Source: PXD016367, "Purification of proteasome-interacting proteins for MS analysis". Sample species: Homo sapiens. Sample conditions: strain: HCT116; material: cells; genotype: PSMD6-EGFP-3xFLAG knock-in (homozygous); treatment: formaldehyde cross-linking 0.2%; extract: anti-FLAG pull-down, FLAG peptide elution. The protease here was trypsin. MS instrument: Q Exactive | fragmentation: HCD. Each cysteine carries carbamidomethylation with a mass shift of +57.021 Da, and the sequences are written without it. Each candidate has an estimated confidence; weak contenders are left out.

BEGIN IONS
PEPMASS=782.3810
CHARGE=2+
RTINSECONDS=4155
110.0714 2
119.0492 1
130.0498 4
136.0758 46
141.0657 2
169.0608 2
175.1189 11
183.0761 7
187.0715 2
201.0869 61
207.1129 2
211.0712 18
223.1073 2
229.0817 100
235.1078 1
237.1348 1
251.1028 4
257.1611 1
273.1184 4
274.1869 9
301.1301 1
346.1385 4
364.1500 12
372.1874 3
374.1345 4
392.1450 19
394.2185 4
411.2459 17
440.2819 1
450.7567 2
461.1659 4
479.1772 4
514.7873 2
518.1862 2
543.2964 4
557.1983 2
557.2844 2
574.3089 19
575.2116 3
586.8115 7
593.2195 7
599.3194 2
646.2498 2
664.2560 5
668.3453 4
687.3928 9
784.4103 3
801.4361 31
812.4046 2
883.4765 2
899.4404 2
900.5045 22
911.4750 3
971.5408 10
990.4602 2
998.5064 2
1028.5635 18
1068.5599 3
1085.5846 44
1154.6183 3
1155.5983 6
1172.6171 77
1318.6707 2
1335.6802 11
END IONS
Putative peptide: [Acetyl]-DAYSGGAVNLYHVR
P(correct): 80%
Close rivals: -
Precursor neutral mass: 1562.747 Da
Ions assigned: y1 (175.12); y2 (274.19); y3 (411.25); y4 (574.31); y5 (687.39); y6 (801.44); y7 (900.50); y7++ (450.76); y8 (971.54); y9 (1028.56); y9++ (514.79); y10 (1085.58); y10++ (543.30); y11 (1172.62); y11++ (586.81); y12 (1335.68); y12++ (668.35); b2 (229.08); b3 (392.15); b4 (479.18); b6 (593.22); b7 (664.26); b10 (990.46); y2-NH3 (257.16); y3-NH3 (394.22); y4-NH3 (557.28); y6-NH3 (784.41); y7-NH3 (883.48); y10-NH3 (1068.56); y11-NH3 (1155.60); b2-H2O (211.07); b3-H2O (374.13); b4-H2O (461.17); b5-H2O (518.19); b6-H2O (575.21); b7-H2O (646.25); a1 (130.05); a2 (201.09); a3 (364.15); AY-CO internal (207.11); YS-CO internal (223.11); AY internal (235.11); HV internal (237.13); YS internal (251.10); SGGA internal (273.12); YH internal (301.13); immonium H (110.07); immonium Y (136.08)